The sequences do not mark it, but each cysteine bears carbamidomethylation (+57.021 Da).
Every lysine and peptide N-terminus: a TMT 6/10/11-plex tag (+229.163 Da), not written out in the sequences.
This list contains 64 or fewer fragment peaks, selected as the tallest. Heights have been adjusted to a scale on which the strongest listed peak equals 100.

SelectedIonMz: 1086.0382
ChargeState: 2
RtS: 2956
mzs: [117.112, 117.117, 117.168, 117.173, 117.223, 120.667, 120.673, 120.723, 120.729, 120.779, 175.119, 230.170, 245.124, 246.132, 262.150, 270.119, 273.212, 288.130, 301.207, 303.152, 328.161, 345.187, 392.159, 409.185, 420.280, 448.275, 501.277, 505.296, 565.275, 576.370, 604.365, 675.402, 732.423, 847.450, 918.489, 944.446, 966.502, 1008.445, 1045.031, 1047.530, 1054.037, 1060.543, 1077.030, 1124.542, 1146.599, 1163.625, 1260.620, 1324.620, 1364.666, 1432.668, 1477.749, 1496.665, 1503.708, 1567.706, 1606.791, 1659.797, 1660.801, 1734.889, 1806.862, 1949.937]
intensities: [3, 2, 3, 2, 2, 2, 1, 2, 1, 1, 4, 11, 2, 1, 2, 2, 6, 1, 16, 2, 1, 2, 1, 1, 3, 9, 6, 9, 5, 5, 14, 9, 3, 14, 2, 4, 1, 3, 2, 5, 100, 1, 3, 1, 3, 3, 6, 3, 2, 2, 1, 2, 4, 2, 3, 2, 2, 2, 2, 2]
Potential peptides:
- AFGVAGDAEVW[+31.9898]LEGVM[+15.9949]SR [90%]
Formula: C92[13C]4H148N23[15N]O31S
Calculated monoisotopic mass: 2170.0568 Da
Matched intensity: 87%
Backbone bonds with an ion: 16 of 17
Protein: inorganic diphosphatase (DQK91_20870, A0A6M4XCM7)
Protein positions: 274-291
Precursor neutral mass: 2170.062 Da
Stretches of unproven order: G14-V15
Fragment assignments: y1 (175.119) | tag ion (230.170) | y2-NH3 (245.124) | y2 (262.150) | a1 (273.212) | b1 (301.207) | y3-CH4SO (345.187) | y3-NH3 (392.159) | y3 (409.185) | a2 (420.280) | b2 (448.275) | y5-CH4SO (501.277) | b3 (505.296) | y5 (565.275) | a4 (576.370) | b4 (604.365) | b5 (675.402) | b6 (732.423) | b7 (847.450) | b8 (918.489) | y8-NH3 (1008.445) | b9 (1047.530) | prec-CH4SO^2+ (1054.037) | y9-CH4SO (1060.543) | prec-H2O^2+ (1077.030) | y9 (1124.542) | b10 (1146.599) | y11-CH4SO (1260.620) | y11 (1324.620) | b11 (1364.666) | y13-CH4SO (1432.668) | b12 (1477.749) | y13 (1496.665) | y14-CH4SO (1503.708) | y14 (1567.706) | b13 (1606.791) | y16-CH4SO (1659.797) | y16-CH4SO M+1 (1660.801) | y17-CH4SO (1806.862)

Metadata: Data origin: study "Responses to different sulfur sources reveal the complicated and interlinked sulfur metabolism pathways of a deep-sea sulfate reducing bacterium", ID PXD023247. Organism(s): Oceanidesulfovibrio marinus. Recorded for this sample: run type: fraction series; strain: CS1; material: cells. The sample was digested using trypsin. Run on Q Exactive Plus, fragmented with HCD.